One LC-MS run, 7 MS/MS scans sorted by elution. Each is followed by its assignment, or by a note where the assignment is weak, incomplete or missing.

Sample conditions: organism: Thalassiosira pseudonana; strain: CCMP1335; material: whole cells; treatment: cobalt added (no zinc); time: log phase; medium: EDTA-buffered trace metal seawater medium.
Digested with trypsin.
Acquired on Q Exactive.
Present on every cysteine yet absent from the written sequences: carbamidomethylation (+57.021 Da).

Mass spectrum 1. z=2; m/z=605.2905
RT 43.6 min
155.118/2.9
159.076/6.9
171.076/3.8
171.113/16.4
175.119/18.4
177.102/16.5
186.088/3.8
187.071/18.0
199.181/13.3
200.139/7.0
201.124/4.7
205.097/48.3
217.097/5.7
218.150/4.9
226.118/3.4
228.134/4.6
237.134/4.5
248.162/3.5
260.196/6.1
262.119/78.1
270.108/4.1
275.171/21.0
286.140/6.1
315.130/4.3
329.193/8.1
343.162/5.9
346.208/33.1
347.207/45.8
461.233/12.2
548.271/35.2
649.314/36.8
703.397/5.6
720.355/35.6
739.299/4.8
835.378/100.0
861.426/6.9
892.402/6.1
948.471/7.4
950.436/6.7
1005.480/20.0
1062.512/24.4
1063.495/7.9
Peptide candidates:
- FGGIDATSDAGAK (confidence 99%)
Ion assignments:
155.118/2.9 unassigned
159.076/6.9 int DA-CO
171.076/3.8 unassigned
171.113/16.4 int GI
175.119/18.4 unassigned
177.102/16.5 a2
186.088/3.8 unassigned
187.071/18.0 int DA
199.181/13.3 unassigned
200.139/7.0 y2-H2O
201.124/4.7 y2-NH3
205.097/48.3 b2
217.097/5.7 unassigned
218.150/4.9 y2
226.118/3.4 unassigned
228.134/4.6 int GGI
237.134/4.5 unassigned
248.162/3.5 unassigned
260.196/6.1 unassigned
262.119/78.1 b3
270.108/4.1 unassigned
275.171/21.0 y3
286.140/6.1 int GID
315.130/4.3 int DAGA
329.193/8.1 unassigned
343.162/5.9 int GGID
346.208/33.1 y4
347.207/45.8 unassigned
461.233/12.2 y5
548.271/35.2 y6
649.314/36.8 y7
703.397/5.6 unassigned
720.355/35.6 y8
739.299/4.8 unassigned
835.378/100.0 y9
861.426/6.9 unassigned
892.402/6.1 unassigned
948.471/7.4 y10
950.436/6.7 unassigned
1005.480/20.0 y11
1062.512/24.4 y12
1063.495/7.9 unassigned

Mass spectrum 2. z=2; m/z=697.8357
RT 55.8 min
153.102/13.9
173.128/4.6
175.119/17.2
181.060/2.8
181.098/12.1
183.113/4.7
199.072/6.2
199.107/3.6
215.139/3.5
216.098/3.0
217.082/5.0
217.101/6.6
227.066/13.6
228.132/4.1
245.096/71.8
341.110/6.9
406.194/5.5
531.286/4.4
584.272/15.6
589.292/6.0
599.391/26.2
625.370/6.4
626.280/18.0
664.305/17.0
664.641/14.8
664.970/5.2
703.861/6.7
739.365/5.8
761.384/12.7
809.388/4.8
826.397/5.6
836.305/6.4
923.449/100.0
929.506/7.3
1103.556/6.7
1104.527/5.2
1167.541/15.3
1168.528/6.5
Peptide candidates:
- GAVPM(+15.99)PSIGYGSDK (confidence 90%)
Ion assignments:
153.102/13.9 unassigned
173.128/4.6 unassigned
175.119/17.2 unassigned
181.060/2.8 unassigned
181.098/12.1 unassigned
183.113/4.7 unassigned
199.072/6.2 unassigned
199.107/3.6 unassigned
215.139/3.5 unassigned
216.098/3.0 unassigned
217.082/5.0 unassigned
217.101/6.6 unassigned
227.066/13.6 unassigned
228.132/4.1 b3
245.096/71.8 unassigned
341.110/6.9 unassigned
406.194/5.5 y4
531.286/4.4 unassigned
584.272/15.6 y11 2+
589.292/6.0 unassigned
599.391/26.2 unassigned
625.370/6.4 unassigned
626.280/18.0 y6
664.305/17.0 unassigned
664.641/14.8 unassigned
664.970/5.2 unassigned
703.861/6.7 unassigned
739.365/5.8 y7
761.384/12.7 unassigned
809.388/4.8 unassigned
826.397/5.6 unassigned
836.305/6.4 unassigned
923.449/100.0 y9
929.506/7.3 unassigned
1103.556/6.7 unassigned
1104.527/5.2 unassigned
1167.541/15.3 y11
1168.528/6.5 unassigned

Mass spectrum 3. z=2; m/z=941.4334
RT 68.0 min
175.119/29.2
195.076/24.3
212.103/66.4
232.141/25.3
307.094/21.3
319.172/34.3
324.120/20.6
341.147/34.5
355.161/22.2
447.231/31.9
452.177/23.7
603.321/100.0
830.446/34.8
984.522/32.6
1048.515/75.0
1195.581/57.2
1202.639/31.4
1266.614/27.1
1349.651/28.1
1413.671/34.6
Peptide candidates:
- NPEQM(+15.99)AFAM(+15.99)NLGVQSGR (confidence 99%)
Ion assignments:
175.119/29.2 y1
195.076/24.3 b2-NH3
212.103/66.4 b2
232.141/25.3 y2
307.094/21.3 unassigned
319.172/34.3 y3
324.120/20.6 b3-NH3
341.147/34.5 b3
355.161/22.2 int PEQ
447.231/31.9 y4
452.177/23.7 b4-NH3
603.321/100.0 y6
830.446/34.8 y8
984.522/32.6 y10-CH4SO
1048.515/75.0 y10
1195.581/57.2 y11
1202.639/31.4 unassigned
1266.614/27.1 y12
1349.651/28.1 unassigned
1413.671/34.6 y13

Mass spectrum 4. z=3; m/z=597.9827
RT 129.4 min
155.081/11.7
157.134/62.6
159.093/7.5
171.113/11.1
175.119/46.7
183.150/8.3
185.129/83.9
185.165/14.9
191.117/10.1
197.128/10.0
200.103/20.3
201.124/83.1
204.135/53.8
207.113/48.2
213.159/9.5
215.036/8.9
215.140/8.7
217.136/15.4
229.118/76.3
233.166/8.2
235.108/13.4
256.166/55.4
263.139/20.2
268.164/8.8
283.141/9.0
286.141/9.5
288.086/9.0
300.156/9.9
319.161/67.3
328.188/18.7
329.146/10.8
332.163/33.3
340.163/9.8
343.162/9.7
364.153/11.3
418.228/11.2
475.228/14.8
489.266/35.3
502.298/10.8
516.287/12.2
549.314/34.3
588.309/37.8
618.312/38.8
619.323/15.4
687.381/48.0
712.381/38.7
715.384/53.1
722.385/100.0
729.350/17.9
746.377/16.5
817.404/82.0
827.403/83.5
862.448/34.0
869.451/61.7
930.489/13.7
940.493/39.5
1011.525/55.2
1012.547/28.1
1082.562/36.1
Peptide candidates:
- LAM(+15.99)LAAAGFLAQEAVDGK (confidence 99%)
Ion assignments:
155.081/11.7 unassigned
157.134/62.6 a2
159.093/7.5 unassigned
171.113/11.1 unassigned
175.119/46.7 unassigned
183.150/8.3 unassigned
185.129/83.9 b2
185.165/14.9 unassigned
191.117/10.1 unassigned
197.128/10.0 unassigned
200.103/20.3 int AAG
201.124/83.1 unassigned
204.135/53.8 y2
207.113/48.2 unassigned
213.159/9.5 unassigned
215.036/8.9 unassigned
215.140/8.7 unassigned
217.136/15.4 unassigned
229.118/76.3 unassigned
233.166/8.2 unassigned
235.108/13.4 unassigned
256.166/55.4 int LAA
263.139/20.2 unassigned
268.164/8.8 b3-CH4SO
283.141/9.0 unassigned
286.141/9.5 int AVD
288.086/9.0 unassigned
300.156/9.9 int EAV
319.161/67.3 y3
328.188/18.7 unassigned
329.146/10.8 int AQE
332.163/33.3 b3
340.163/9.8 unassigned
343.162/9.7 int AVDG
364.153/11.3 unassigned
418.228/11.2 y4
475.228/14.8 unassigned
489.266/35.3 y5
502.298/10.8 unassigned
516.287/12.2 b5
549.314/34.3 unassigned
588.309/37.8 unassigned
618.312/38.8 y6
619.323/15.4 unassigned
687.381/48.0 a8
712.381/38.7 unassigned
715.384/53.1 b8
722.385/100.0 y15-NH3 2+
729.350/17.9 y7-NH3
746.377/16.5 y7
817.404/82.0 y8
827.403/83.5 unassigned
862.448/34.0 b9
869.451/61.7 unassigned
930.489/13.7 y9
940.493/39.5 unassigned
1011.525/55.2 unassigned
1012.547/28.1 unassigned
1082.562/36.1 unassigned

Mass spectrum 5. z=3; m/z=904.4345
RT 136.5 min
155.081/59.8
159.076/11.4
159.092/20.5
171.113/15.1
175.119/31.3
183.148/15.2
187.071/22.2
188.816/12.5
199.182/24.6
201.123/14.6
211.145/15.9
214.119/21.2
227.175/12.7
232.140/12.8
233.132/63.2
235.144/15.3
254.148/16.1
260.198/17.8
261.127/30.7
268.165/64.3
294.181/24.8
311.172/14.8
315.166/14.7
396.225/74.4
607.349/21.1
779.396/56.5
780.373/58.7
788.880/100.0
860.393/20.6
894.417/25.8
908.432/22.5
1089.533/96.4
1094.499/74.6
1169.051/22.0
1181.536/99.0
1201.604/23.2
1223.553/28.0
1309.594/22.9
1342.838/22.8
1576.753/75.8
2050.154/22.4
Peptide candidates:
- GGVTGYDMAVALPGLQSGEEGDAELFK (confidence 90%)
Ion assignments:
155.081/59.8 int PG
159.076/11.4 int TG
159.092/20.5 unassigned
171.113/15.1 int AV
175.119/31.3 unassigned
183.148/15.2 int LP-CO
187.071/22.2 int GE
188.816/12.5 unassigned
199.182/24.6 unassigned
201.123/14.6 int VT
211.145/15.9 int LP
214.119/21.2 b3
227.175/12.7 unassigned
232.140/12.8 unassigned
233.132/63.2 unassigned
235.144/15.3 unassigned
254.148/16.1 unassigned
260.198/17.8 unassigned
261.127/30.7 unassigned
268.165/64.3 int LPG
294.181/24.8 y2
311.172/14.8 unassigned
315.166/14.7 b4
396.225/74.4 int PGLQ
607.349/21.1 y5
779.396/56.5 y7
780.373/58.7 y15-NH3 2+
788.880/100.0 y15 2+
860.393/20.6 unassigned
894.417/25.8 unassigned
908.432/22.5 y8
1089.533/96.4 unassigned
1094.499/74.6 y10
1169.051/22.0 unassigned
1181.536/99.0 y11
1201.604/23.2 unassigned
1223.553/28.0 unassigned
1309.594/22.9 y12
1342.838/22.8 unassigned
1576.753/75.8 y15
2050.154/22.4 unassigned

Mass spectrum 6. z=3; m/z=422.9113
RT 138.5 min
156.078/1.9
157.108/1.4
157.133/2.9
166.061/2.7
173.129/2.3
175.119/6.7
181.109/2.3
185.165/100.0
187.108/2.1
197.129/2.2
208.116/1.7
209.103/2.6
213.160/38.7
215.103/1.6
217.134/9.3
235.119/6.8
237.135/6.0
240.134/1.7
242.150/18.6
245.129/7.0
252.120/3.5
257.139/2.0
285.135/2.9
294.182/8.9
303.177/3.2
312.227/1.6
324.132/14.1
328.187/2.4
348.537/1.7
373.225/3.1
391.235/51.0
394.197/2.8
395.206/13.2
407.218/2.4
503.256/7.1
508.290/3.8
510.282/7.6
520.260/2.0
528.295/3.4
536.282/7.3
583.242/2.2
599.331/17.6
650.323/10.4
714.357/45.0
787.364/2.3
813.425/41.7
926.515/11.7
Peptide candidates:
- GAIVLVDAHPFK (confidence 99%)
Ion assignments:
156.078/1.9 unassigned
157.108/1.4 unassigned
157.133/2.9 unassigned
166.061/2.7 unassigned
173.129/2.3 unassigned
175.119/6.7 unassigned
181.109/2.3 int AH-CO
185.165/100.0 int IV-CO
187.108/2.1 int VD-CO
197.129/2.2 unassigned
208.116/1.7 unassigned
209.103/2.6 int AH
213.160/38.7 int IV
215.103/1.6 int VD
217.134/9.3 int PF-CO
235.119/6.8 int HP
237.135/6.0 unassigned
240.134/1.7 unassigned
242.150/18.6 b3
245.129/7.0 int PF
252.120/3.5 unassigned
257.139/2.0 unassigned
285.135/2.9 unassigned
294.182/8.9 y2
303.177/3.2 unassigned
312.227/1.6 int VLV
324.132/14.1 int DAH
328.187/2.4 int LVD
348.537/1.7 unassigned
373.225/3.1 y3-H2O
391.235/51.0 y3
394.197/2.8 unassigned
395.206/13.2 unassigned
407.218/2.4 y7 2+
503.256/7.1 unassigned
508.290/3.8 unassigned
510.282/7.6 y4-H2O
520.260/2.0 unassigned
528.295/3.4 y4
536.282/7.3 unassigned
583.242/2.2 unassigned
599.331/17.6 y5
650.323/10.4 unassigned
714.357/45.0 y6
787.364/2.3 unassigned
813.425/41.7 y7
926.515/11.7 y8

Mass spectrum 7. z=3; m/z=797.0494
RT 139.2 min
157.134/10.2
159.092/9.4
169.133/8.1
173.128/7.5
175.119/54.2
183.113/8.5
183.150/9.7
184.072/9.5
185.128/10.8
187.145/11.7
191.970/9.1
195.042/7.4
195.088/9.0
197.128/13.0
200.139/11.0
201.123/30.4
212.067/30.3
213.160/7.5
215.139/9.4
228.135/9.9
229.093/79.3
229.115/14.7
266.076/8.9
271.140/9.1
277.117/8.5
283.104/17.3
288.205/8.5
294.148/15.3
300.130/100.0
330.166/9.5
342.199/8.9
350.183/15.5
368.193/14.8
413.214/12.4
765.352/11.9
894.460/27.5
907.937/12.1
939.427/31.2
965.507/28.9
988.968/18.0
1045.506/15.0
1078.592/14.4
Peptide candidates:
- NNAIVGNIGHFDNEIDMAGLM(+15.99)K (confidence 80%)
- NNAIVGNIGHFDNEIDM(+15.99)AGLMK (confidence 10%)
Ion assignments for the leading candidate:
157.134/10.2 int AI-CO
159.092/9.4 unassigned
169.133/8.1 unassigned
173.128/7.5 unassigned
175.119/54.2 unassigned
183.113/8.5 unassigned
183.150/9.7 unassigned
184.072/9.5 unassigned
185.128/10.8 int AI
187.145/11.7 unassigned
191.970/9.1 unassigned
195.042/7.4 unassigned
195.088/9.0 int GH
197.128/13.0 unassigned
200.139/11.0 int NI-CO
201.123/30.4 unassigned
212.067/30.3 b2-NH3
213.160/7.5 int IV
215.139/9.4 unassigned
228.135/9.9 int NI
229.093/79.3 b2
229.115/14.7 unassigned
266.076/8.9 unassigned
271.140/9.1 int VGN
277.117/8.5 unassigned
283.104/17.3 b3-NH3
288.205/8.5 unassigned
294.148/15.3 y2
300.130/100.0 b3
330.166/9.5 unassigned
342.199/8.9 unassigned
350.183/15.5 unassigned
368.193/14.8 unassigned
413.214/12.4 b4
765.352/11.9 unassigned
894.460/27.5 unassigned
907.937/12.1 unassigned
939.427/31.2 y17 2+
965.507/28.9 unassigned
988.968/18.0 y18 2+
1045.506/15.0 y19 2+
1078.592/14.4 unassigned